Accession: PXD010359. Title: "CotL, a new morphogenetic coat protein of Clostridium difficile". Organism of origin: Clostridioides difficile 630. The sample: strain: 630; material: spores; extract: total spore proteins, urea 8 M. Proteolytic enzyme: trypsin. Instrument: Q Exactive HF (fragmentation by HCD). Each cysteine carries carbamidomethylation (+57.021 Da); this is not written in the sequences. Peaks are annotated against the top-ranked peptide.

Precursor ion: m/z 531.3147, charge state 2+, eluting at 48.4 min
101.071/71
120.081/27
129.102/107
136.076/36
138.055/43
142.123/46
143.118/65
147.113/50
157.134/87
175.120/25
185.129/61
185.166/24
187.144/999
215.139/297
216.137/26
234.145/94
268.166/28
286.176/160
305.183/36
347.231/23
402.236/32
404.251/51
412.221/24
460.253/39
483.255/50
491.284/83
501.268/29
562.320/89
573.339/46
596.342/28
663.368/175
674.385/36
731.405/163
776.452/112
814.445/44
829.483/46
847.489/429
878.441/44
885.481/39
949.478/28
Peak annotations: y1 = 147.113 | y2 = 234.145 | y3 = 347.231 | y4 = 404.251 | y5 = 491.284 | y6 = 562.320 | y7 = 663.368 | y8 = 776.452 | y9 = 847.489 | b2 = 215.139 | b3 = 286.176 | y1-H2O = 129.102 | y2-H2O = 216.137 | y9-H2O = 829.483 | b3-H2O = 268.166 | a2 = 187.144 | IA-CO internal = 157.134 | IA internal = 185.129
Proposed peptide: TIALTASGISK
Est. probability: 50%
Other contenders: TIALTASGLSK - 50%
Leucine and isoleucine cannot be told apart here.
Precursor neutral mass: 1060.615 Da